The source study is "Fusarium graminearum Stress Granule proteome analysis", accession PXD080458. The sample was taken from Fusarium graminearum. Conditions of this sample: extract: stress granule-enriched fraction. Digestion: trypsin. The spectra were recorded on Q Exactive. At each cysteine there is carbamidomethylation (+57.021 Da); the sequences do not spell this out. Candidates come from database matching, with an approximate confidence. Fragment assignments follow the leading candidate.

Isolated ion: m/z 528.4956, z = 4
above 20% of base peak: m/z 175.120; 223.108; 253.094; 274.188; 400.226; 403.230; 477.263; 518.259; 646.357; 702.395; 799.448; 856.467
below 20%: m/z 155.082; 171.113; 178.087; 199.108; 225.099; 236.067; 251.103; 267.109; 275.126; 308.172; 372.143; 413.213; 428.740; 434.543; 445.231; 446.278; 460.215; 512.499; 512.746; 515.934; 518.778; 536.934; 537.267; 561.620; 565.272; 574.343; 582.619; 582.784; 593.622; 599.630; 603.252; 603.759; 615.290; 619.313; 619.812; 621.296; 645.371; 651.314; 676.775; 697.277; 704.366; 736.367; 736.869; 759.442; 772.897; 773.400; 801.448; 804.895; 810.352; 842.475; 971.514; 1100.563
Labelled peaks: [(175.120, "y1 +R"), (274.188, "y2 +V"), (403.230, "y3 +E"), (518.259, "y4 +D"), (646.357, "y5 +K"), (759.442, "y6 +L"), (582.784, "y9++ +EEM[+15.9949]"), (651.314, "y10++ +H"), (434.543, "y10+++"), (736.367, "y12++ +GI"), (804.895, "y13++ +H"), (536.934, "y13+++"), (582.619, "y14+++ +H"), (251.103, "b2 +SY"), (697.277, "b6"), (810.352, "b7 +I"), (603.252, "b10++ +HEE"), (676.775, "b11++ +M[+15.9949]"), (842.475, "y7-CH4SO"), (445.231, "y7-NH3++"), (971.514, "y8-CH4SO"), (1100.563, "y9-CH4SO"), (619.313, "y10-CH4SO++"), (704.366, "y12-CH4SO++"), (772.897, "y13-CH4SO++"), (223.108, "a2"), (512.499, "precursor-CH4SO++++"), (171.113, "internal GI"), (225.099, "internal DH-CO"), (253.094, "internal DH"), (267.109, "internal HE"), (275.126, "internal HH"), (308.172, "internal HGI"), (512.746, "precursor-CH4SO++++ isotope"), (537.267, "y13+++ isotope"), (603.759, "b10++ isotope"), (619.812, "y10-CH4SO++ isotope"), (736.869, "y12++ isotope"), (773.400, "y13-CH4SO++ isotope")]
Interpretation: SYDHHGIHEEM[+15.9949]LKDEVR [0.99]
PTMs: oxidation on M11; Elemental formula: C89H135N27O31S; Monoisotopic mass: 2109.9538 Da; Matched intensity: 63%; Observed mass: 2109.953 Da
Looks chimeric with: TPGPGAQSALR/2 at m/z 527.79, with b2 199.108, y6 645.371, y7 702.395, y8 799.448, y9 856.467